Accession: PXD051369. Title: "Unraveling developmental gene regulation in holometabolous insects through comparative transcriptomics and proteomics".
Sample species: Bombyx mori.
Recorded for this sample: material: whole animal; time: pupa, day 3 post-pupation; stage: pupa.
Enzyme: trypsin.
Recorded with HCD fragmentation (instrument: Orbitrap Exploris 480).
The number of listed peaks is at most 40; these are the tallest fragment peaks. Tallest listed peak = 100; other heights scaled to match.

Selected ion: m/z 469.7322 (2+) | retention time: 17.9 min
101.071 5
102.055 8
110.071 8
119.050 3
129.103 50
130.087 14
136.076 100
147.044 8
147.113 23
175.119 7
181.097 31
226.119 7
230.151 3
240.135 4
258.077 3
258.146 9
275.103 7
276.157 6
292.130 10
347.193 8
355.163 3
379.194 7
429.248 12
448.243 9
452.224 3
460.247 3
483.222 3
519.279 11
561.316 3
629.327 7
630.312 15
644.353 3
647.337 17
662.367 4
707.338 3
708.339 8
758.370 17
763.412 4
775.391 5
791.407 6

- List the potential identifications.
  YQQATAEK (99%)

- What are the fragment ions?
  {"imm Q": 101.071, "imm E": 102.055, "y1-18": 129.103, "y1-17": 130.087, "imm Y": 136.076, "y1": 147.113, "y2-18": 258.146, "b2-17": 275.103, "y2": 276.157, "b2": 292.130, "y3": 347.193, "y7-18^2": 379.194, "y4": 448.243, "y5": 519.279, "y6-18": 629.327, "y6-17": 630.312, "y6": 647.337, "y7-17": 758.370, "y7": 775.391}

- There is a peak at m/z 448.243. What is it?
  m/z 448.243 represents y4, namely the last 4 residues (TAEK), charge 1+.

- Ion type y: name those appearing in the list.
  y1, y2, y3, y4, y5, y6 and y7.